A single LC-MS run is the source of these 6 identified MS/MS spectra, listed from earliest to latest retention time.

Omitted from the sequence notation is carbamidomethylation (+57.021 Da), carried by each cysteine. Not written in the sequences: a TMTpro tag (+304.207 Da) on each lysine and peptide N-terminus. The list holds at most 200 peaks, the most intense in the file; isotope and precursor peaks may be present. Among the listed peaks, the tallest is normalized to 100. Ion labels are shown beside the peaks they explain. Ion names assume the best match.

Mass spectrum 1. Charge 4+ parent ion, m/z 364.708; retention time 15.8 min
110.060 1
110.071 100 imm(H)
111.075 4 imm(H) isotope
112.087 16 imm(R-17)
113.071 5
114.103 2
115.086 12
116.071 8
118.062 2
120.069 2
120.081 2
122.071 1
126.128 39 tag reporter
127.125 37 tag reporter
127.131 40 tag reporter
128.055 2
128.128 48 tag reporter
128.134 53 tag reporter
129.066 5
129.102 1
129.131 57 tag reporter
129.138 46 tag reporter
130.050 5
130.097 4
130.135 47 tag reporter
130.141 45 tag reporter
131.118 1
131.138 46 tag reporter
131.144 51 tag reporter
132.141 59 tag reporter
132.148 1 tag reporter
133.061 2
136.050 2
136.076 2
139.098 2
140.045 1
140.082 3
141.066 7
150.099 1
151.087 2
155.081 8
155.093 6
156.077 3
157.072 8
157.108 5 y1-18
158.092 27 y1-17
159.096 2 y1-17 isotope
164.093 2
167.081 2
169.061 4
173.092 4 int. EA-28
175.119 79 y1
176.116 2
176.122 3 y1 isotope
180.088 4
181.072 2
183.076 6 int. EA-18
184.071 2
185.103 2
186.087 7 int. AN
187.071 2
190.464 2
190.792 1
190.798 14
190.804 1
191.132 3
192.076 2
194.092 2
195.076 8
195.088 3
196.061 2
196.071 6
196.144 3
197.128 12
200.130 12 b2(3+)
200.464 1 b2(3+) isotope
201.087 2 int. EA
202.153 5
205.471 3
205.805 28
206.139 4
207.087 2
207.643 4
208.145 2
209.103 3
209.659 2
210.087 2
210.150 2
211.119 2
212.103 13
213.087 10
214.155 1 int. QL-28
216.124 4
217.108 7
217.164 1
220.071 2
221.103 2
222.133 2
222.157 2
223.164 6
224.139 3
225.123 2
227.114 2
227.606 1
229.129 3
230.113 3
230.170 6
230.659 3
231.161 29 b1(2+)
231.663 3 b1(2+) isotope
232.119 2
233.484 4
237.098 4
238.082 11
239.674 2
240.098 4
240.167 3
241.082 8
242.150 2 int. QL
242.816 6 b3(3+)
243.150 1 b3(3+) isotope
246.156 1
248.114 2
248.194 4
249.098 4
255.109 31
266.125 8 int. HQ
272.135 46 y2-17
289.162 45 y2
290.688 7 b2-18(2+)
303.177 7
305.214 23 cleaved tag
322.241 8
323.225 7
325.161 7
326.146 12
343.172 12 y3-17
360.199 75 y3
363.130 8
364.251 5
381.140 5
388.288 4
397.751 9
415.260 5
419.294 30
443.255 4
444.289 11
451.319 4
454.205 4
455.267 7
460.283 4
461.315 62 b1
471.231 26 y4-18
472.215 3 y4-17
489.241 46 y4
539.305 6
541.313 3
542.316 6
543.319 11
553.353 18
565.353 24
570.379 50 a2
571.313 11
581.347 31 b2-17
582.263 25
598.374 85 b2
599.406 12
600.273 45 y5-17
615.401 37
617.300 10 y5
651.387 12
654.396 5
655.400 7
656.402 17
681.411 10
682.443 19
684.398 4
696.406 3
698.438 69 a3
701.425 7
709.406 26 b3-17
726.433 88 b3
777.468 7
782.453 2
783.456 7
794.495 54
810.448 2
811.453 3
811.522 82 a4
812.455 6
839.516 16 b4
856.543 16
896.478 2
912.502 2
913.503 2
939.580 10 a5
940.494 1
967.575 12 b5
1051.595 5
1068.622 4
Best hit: RHQLQEANR (99%)
Backbone bonds with an ion: 8 of 8 | Protein match: Clustered mitochondria protein homolog (Cluh, Q5SW19) | Measured neutral mass: 1454.803 Da

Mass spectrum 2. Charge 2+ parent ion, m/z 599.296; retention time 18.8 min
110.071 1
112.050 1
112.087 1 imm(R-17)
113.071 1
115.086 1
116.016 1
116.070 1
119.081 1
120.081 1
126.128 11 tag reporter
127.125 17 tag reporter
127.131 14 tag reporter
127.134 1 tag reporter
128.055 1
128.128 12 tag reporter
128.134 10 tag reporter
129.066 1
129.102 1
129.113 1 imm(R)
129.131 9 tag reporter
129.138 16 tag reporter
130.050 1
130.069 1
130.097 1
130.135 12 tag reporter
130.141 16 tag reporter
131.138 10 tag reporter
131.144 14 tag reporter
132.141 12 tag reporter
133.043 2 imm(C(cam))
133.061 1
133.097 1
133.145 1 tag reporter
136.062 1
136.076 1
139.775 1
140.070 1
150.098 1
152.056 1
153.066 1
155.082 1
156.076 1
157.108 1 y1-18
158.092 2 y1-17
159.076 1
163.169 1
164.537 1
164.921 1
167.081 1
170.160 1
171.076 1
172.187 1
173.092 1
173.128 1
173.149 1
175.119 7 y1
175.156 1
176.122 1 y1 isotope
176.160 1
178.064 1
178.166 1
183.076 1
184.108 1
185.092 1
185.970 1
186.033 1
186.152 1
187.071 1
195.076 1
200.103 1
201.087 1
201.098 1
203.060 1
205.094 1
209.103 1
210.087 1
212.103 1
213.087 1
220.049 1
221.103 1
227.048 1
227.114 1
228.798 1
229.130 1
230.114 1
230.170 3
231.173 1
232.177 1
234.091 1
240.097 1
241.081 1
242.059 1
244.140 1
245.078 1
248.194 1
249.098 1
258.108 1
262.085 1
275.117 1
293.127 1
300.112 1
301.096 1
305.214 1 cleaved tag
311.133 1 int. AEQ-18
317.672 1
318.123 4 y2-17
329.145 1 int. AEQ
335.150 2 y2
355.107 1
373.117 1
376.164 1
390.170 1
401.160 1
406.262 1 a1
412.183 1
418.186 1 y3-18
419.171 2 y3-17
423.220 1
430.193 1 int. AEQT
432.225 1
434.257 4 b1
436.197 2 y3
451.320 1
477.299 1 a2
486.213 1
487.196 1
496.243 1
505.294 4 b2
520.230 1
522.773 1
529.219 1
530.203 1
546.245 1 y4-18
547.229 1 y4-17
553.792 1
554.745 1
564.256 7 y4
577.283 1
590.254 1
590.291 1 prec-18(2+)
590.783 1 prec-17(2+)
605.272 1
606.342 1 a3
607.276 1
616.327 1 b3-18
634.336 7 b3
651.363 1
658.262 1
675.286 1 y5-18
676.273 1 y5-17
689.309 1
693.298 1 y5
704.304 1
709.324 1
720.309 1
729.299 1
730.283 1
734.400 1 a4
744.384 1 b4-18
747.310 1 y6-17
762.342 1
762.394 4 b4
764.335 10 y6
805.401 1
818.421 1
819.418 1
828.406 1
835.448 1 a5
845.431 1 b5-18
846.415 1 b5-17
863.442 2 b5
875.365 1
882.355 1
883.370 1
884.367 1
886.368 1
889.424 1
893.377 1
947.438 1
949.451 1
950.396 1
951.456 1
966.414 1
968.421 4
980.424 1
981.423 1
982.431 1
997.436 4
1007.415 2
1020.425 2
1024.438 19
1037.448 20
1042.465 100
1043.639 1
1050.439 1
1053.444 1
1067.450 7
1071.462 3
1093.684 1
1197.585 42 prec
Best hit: EAEQTCR (99%)
Backbone bonds with an ion: 6 of 6 | Protein match: Nuclear mitotic apparatus protein 1 (Numa1, E9Q7G0) | Measured neutral mass: 1196.577 Da

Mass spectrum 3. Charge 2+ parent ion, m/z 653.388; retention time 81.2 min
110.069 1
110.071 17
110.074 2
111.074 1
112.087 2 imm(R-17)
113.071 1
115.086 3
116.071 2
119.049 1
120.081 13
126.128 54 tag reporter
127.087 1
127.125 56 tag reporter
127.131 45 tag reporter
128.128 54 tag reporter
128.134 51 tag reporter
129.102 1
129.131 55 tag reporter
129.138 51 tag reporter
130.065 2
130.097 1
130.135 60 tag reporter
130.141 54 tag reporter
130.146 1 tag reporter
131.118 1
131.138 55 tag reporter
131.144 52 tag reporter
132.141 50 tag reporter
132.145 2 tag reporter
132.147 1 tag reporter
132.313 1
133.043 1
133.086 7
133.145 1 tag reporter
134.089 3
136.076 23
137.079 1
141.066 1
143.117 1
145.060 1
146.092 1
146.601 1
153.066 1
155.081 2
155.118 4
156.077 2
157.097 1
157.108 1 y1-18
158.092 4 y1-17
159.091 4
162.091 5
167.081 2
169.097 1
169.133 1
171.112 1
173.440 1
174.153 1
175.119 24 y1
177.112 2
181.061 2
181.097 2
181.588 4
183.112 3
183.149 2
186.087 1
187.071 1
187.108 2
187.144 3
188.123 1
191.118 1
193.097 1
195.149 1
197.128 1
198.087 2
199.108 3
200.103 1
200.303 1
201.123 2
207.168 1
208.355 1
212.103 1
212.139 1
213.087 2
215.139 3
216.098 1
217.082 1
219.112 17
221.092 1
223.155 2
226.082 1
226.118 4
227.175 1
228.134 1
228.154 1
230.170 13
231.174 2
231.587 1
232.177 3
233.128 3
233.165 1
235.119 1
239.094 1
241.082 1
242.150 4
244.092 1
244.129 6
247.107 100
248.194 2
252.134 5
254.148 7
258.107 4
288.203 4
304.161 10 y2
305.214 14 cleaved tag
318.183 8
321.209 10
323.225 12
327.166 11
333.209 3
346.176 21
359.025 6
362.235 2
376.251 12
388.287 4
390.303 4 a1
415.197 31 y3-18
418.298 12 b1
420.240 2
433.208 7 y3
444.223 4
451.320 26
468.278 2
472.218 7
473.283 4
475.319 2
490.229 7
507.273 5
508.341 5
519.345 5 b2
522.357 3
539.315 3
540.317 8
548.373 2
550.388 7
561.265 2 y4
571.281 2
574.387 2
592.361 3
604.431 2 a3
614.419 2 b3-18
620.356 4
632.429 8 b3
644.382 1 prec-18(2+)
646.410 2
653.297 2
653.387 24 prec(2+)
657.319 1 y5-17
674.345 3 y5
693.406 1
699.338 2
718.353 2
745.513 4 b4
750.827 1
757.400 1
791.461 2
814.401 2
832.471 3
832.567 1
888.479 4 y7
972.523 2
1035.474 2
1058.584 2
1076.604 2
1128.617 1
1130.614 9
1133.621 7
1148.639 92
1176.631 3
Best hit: LTILQEER (99%)
Backbone bonds with an ion: 7 of 7 | Protein match: Golgb1 protein (Golgb1, B2RWW2) | Measured neutral mass: 1304.761 Da

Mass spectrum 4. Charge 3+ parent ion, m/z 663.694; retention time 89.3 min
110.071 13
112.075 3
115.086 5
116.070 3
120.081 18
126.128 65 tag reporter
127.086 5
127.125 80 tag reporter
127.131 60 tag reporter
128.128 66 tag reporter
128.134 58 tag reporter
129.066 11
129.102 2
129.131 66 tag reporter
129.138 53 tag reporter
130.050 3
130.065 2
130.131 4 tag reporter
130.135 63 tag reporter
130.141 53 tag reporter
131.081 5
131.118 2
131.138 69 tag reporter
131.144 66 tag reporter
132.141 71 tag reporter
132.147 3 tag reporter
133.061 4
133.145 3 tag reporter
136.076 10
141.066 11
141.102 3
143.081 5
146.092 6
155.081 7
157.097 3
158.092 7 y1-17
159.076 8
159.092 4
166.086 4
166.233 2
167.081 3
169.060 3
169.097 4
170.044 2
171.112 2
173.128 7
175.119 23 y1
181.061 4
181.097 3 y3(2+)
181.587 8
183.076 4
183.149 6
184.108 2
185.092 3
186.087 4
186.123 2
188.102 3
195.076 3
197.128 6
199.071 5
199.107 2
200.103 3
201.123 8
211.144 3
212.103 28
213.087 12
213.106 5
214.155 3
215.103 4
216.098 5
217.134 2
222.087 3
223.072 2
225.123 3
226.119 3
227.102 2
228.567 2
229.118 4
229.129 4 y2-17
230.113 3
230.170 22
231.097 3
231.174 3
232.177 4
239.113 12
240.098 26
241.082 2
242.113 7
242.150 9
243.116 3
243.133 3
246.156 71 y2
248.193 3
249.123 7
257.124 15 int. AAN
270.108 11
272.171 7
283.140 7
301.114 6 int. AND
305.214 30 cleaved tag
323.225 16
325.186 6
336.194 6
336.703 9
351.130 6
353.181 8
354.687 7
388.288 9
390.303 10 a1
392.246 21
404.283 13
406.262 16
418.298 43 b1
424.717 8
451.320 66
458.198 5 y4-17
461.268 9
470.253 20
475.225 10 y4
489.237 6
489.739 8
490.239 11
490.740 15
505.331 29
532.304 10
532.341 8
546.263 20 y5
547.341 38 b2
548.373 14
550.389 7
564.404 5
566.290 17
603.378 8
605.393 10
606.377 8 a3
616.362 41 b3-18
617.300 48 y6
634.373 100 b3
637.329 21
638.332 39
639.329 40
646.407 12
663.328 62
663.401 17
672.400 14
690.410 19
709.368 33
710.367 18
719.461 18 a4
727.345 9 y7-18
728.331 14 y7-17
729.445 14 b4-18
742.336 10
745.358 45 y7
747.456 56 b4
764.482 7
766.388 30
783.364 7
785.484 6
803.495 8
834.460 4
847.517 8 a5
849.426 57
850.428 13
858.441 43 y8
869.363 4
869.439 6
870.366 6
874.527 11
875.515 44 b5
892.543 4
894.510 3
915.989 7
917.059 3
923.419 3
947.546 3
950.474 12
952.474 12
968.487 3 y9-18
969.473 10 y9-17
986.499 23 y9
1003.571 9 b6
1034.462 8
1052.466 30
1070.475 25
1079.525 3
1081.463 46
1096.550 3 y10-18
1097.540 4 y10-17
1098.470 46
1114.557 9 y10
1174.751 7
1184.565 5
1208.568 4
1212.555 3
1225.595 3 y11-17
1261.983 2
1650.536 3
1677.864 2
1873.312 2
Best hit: LESLQQQLQAANDAR (99%)
Backbone bonds with an ion: 14 of 14 | Protein match: Nuclear mitotic apparatus protein 1 (Numa1, E9Q7G0) | Measured neutral mass: 1988.060 Da

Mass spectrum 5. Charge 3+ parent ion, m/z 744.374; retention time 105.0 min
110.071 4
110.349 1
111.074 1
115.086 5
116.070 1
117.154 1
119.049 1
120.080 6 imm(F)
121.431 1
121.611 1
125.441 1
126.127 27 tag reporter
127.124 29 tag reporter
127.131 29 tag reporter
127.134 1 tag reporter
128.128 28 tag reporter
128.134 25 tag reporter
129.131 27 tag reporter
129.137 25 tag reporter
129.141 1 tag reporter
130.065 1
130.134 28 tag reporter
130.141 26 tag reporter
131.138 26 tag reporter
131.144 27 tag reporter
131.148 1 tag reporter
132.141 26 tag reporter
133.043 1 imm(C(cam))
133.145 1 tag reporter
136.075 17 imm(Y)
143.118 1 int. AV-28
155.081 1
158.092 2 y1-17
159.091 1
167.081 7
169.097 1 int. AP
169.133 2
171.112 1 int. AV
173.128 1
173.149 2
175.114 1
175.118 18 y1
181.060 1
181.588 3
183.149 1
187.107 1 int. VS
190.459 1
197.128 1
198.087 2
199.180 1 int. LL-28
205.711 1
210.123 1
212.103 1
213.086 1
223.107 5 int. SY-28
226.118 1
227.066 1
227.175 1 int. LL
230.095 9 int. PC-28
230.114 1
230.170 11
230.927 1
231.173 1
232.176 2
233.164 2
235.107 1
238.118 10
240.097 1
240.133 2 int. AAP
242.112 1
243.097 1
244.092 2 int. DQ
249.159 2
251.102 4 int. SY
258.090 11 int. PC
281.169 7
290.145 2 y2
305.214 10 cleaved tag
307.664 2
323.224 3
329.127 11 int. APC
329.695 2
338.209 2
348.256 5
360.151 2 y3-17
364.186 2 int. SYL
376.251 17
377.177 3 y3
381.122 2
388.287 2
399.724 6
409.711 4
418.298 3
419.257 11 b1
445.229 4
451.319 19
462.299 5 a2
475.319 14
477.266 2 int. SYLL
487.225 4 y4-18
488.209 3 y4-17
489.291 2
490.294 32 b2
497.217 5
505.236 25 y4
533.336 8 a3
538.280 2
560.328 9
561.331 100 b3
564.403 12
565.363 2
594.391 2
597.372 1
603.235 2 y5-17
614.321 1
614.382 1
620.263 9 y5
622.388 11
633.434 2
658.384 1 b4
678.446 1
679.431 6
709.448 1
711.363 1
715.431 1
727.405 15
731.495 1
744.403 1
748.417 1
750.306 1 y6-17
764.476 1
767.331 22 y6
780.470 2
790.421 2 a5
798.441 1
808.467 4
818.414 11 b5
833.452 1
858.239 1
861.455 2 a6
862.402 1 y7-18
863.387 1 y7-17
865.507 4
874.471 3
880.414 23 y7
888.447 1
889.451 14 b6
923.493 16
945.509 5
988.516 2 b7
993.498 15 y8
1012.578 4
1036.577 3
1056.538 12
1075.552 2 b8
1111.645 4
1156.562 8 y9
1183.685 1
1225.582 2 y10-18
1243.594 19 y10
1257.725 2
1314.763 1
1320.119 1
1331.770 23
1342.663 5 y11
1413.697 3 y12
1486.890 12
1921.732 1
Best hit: NAAPCAVSYLLFDQSDR (99%)
Backbone bonds with an ion: 16 of 16 | Protein match: Cartilage-associated protein (Crtap, Q9CYD3) | Measured neutral mass: 2230.100 Da
Likely interfering peptide: GDHLFALLSSETQQDDPVTYK, 4+, precursor 743.89. Ions: y1 451.319, b3 614.321, y2 614.382, y3 715.431, b4 727.405, b5 874.471, b6 945.509

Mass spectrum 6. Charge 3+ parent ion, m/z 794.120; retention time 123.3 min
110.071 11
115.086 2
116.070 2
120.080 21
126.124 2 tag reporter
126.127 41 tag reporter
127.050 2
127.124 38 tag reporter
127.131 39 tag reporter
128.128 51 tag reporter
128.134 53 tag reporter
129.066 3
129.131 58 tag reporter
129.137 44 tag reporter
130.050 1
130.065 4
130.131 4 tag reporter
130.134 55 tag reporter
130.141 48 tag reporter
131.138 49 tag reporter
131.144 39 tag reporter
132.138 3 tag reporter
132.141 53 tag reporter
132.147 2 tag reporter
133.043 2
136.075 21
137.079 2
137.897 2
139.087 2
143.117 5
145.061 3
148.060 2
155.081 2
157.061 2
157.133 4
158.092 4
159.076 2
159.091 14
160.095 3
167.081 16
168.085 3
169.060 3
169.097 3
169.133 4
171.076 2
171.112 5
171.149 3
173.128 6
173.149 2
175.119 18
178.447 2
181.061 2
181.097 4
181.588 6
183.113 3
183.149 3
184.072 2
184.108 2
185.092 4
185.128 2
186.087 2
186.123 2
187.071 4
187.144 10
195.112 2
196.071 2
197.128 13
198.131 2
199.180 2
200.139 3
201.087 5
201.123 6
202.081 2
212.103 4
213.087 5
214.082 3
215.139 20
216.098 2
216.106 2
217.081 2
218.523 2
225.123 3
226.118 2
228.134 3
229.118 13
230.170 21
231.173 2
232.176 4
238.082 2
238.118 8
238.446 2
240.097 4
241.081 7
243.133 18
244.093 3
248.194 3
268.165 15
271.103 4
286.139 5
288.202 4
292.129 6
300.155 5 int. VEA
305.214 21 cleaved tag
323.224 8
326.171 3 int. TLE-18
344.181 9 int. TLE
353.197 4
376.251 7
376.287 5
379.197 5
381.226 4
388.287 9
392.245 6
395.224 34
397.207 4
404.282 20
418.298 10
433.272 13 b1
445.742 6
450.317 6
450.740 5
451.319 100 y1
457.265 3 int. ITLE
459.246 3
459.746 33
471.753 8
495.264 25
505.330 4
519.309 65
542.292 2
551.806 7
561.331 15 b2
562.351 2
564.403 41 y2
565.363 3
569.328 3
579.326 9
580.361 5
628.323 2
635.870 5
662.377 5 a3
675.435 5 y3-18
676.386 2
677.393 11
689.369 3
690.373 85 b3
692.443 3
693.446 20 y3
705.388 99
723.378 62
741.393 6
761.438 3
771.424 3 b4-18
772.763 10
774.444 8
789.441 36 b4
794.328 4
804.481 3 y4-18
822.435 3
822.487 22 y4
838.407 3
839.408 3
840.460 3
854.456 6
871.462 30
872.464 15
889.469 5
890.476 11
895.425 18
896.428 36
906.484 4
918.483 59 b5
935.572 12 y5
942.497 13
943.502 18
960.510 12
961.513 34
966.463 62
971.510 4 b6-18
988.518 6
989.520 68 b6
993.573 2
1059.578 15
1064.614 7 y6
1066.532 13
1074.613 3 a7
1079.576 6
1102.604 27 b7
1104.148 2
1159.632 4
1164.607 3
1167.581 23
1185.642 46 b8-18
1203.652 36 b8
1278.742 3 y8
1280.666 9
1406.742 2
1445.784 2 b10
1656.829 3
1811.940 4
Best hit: QQEVEAITLELEELK (99%)
Backbone bonds with an ion: 14 of 14 | Protein match: Structural maintenance of chromosomes protein 2 (Smc2, Q8CG48) | Measured neutral mass: 2379.338 Da

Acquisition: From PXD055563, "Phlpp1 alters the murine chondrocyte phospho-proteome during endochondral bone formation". Taxonomy: Mus musculus. Experimental condition: material: chondrocytes; extract: total protein (unenriched); fraction: 06. The protein sample was treated with trypsin for digestion. The data come from Orbitrap Fusion Lumos.